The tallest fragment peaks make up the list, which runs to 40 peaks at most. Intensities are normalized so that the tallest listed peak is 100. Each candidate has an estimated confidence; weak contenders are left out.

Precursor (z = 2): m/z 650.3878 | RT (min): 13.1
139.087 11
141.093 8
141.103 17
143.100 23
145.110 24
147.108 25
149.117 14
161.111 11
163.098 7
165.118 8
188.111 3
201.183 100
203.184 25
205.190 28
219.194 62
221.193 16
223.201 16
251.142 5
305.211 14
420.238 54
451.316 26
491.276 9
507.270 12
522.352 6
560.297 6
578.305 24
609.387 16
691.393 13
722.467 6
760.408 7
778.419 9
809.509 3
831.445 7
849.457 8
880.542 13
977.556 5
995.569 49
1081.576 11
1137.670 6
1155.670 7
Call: (itraq8)-DASLSAK(itraq8) (0.50) / (itraq8)-DASISAK(itraq8) (0.50)
These differ only by I and L, which have the same mass.
Neutral mass: 1298.761 Da
Matched peaks, taking the likeliest candidate:
139.087 11 unknown
141.093 8 unknown
141.103 17 unknown
143.100 23 unknown
145.110 24 unknown
147.108 25 unknown
149.117 14 unknown
161.111 11 unknown
163.098 7 unknown
165.118 8 unknown
188.111 3 unknown
201.183 100 unknown
203.184 25 unknown
205.190 28 unknown
219.194 62 unknown
221.193 16 unknown
223.201 16 unknown
251.142 5 unknown
305.211 14 cleaved tag
420.238 54 b1
451.316 26 y1
491.276 9 b2
507.270 12 unknown
522.352 6 y2
560.297 6 b3-H2O
578.305 24 b3
609.387 16 y3
691.393 13 b4
722.467 6 y4
760.408 7 b5-H2O
778.419 9 b5
809.509 3 y5
831.445 7 b6-H2O
849.457 8 b6
880.542 13 y6
977.556 5 unknown
995.569 49 unknown
1081.576 11 unknown
1137.670 6 unknown
1155.670 7 unknown

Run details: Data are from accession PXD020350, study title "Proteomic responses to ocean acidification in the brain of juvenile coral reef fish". Sample: Acanthochromis polyacanthus. Proteolytic enzyme: trypsin. Mass spectrometer: Q Exactive HF.